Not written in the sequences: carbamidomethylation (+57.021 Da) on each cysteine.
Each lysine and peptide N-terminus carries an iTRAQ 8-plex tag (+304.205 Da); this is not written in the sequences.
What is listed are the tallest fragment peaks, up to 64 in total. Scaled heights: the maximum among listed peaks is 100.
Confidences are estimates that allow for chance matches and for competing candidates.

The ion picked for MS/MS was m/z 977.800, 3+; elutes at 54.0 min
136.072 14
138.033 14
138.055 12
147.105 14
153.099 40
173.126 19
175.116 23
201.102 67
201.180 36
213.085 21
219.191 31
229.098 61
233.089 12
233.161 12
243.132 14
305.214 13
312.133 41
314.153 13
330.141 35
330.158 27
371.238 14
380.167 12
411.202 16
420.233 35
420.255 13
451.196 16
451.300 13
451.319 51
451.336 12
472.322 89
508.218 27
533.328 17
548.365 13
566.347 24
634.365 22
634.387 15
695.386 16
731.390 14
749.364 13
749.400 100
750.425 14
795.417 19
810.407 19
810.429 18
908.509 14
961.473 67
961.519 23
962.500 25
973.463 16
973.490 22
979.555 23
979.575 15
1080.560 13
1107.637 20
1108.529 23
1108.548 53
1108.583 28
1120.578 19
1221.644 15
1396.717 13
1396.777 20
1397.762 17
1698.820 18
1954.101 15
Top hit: DITDPDFLESNFLFYDEN[+0.9840]K
Match confidence: 0.99
PTMs: deamidation on N18
Molecular formula: C120[13C]14H195N27[15N]2O44
Neutral mass: 2930.378 Da
Stretches of unproven order: P5-D6, E9-F12, L13-F14
Matched peaks: 749.400 b4; 961.473 b6; 1108.548 b7; 451.319 y1; 420.233 b1; 566.347 y2; 973.490 y5; 634.365 b3; 810.407 y4; 1698.820 b12; 533.328 b2; 695.386 y3; 1221.644 b8; 731.390 b4-H2O; 1080.560 a7; 305.214 whole tag

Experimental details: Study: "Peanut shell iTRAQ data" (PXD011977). Organism of origin: Arachis hypogaea. Recorded for this sample: run type: fraction series; material: shell; extract: high-pH reversed-phase peptide fraction; itraq channels: mixed treatment conditions. The digesting enzyme was trypsin. Acquired on TripleTOF 5600.